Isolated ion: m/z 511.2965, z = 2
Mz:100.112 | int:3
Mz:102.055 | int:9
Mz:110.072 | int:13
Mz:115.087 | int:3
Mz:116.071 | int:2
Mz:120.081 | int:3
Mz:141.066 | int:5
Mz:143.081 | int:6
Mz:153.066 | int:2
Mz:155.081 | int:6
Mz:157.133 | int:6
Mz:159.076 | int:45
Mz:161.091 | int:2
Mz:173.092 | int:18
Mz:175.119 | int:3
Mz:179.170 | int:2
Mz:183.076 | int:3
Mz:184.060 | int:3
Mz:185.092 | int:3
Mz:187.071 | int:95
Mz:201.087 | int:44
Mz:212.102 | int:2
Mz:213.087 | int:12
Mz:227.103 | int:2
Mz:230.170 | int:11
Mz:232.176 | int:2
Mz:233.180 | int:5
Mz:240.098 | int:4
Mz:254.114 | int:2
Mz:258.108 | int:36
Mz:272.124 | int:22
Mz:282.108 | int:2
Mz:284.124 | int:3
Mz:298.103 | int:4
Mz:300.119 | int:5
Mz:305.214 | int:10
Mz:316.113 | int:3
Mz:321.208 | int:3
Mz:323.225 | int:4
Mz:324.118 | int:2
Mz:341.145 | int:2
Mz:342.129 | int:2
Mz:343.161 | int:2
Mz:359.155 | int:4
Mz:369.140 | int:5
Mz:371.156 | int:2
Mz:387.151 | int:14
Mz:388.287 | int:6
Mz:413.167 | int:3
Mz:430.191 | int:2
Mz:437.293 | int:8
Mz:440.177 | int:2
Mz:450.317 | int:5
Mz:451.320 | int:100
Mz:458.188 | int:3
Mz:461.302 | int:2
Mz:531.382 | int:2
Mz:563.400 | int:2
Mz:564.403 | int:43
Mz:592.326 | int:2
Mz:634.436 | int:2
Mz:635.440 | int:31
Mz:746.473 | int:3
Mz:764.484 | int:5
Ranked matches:
1. DAAEAIK[TMTpro] [good]
Calculated mass: 1020.5776 Da; Bonds covered: 5 of 6; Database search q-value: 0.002; Source protein: Isocitrate dehydrogenase [NADP] cytoplasmic (IDH1, O75874); Protein positions: 59-65; Residues whose order the peaks leave open: D1-A2
Ions assigned:
m/z 102.06: E immonium
m/z 115.09: internal AA-CO
m/z 143.08: internal AA
m/z 159.08: a2
m/z 173.09: internal AE-CO
m/z 183.08: internal AE-H2O
m/z 187.07: b2
m/z 201.09: internal AE
m/z 240.10: b3-H2O
m/z 254.11: internal AAE-H2O
m/z 258.11: b3
m/z 272.12: internal AAE
m/z 305.21: tag ion
m/z 343.16: internal AAEA
m/z 359.16: a4
m/z 369.14: b4-H2O
m/z 387.15: b4
m/z 430.19: a5
m/z 440.18: b5-H2O
m/z 451.32: y1
m/z 458.19: b5
m/z 564.40: y2
m/z 635.44: y3
m/z 746.47: y4-H2O
m/z 764.48: y4

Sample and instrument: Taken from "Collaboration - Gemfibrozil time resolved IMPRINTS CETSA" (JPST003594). Sample source (organism): Homo sapiens. The peptides come from proteins digested with trypsin. Fragmentation by HCD; spectra measured on Q Exactive.